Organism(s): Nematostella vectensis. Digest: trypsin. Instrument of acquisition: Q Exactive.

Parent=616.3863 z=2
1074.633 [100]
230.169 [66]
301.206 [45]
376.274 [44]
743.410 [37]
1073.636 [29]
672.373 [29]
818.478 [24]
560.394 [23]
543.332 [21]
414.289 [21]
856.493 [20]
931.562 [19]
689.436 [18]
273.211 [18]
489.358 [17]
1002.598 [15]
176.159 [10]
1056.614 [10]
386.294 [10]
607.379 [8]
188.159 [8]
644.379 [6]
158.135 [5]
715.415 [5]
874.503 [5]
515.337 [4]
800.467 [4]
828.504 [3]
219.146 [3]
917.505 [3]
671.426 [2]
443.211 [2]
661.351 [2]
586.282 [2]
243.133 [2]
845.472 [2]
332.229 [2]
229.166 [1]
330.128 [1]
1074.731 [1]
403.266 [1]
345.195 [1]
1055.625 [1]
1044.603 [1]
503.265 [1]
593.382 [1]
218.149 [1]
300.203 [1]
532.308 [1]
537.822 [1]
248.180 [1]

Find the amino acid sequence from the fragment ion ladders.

Since the precursor at m/z 616.3863 has charge 2+, its neutral mass is 1230.758 Da.

y ladder (C-terminus first), start = water + proton (19.018):
y1 376.274: +357.256 = K(+229.16)
y2 489.358: +113.084 = L/I
y3 560.394: +71.036 = A
y4 689.436: +129.042 = E
y5 818.478: +129.042 = E
y6 931.562: +113.084 = L/I
The whole peptide (MH+) lies 300.20 above the last y ion, matching A with the terminal +229.16

Beginning at a proton (1.007), read the b ions from the N-terminus:
b1 301.206: +300.199 = A with the terminal +229.16
b2 414.289: +113.083 = L/I
b3 543.332: +129.043 = E
b4 672.373: +129.041 = E
b5 743.410: +71.037 = A
b6 856.493: +113.083 = L/I
Beyond the last b ion, up to the whole peptide (MH+, less water): 357.26 = K(+229.16)

The matching sequence is (+229.16)-AIEEAIK(+229.16), which has a calculated mass of 1230.759 Da. Telling L from I takes more than these masses.

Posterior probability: 99%
What each peak is:
230.169 → tag ion
243.133 → IE internal
273.211 → a1
301.206 → b1
330.128 → EEA internal
376.274 → y1
386.294 → a2
414.289 → b2
443.211 → IEEA internal
489.358 → y2
515.337 → a3
543.332 → b3
560.394 → y3
607.379 → precursor-18(2+)
644.379 → a4
671.426 → y4-18
672.373 → b4
689.436 → y4
715.415 → a5
743.410 → b5
800.467 → y5-18
818.478 → y5
828.504 → a6
856.493 → b6
931.562 → y6